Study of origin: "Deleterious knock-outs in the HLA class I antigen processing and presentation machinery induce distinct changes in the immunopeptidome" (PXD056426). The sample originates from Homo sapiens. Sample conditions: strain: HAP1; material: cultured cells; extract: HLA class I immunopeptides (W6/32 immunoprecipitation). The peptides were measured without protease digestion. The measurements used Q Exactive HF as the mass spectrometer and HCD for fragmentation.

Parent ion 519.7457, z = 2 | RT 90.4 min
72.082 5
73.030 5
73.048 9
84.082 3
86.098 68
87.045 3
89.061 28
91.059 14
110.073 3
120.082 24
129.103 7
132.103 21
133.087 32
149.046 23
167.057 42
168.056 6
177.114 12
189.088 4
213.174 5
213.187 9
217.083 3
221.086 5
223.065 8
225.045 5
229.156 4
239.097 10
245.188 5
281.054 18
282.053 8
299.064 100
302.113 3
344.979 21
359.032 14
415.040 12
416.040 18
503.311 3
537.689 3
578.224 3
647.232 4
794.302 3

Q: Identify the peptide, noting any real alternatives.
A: SESNDNFLL (99%)

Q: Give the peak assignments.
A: 86.098 -> imm(L/I) | 120.082 -> imm(F) | 132.103 -> y1 | 189.088 -> a2 | 217.083 -> b2 | 245.188 -> y2 | 647.232 -> b6 | 794.302 -> b7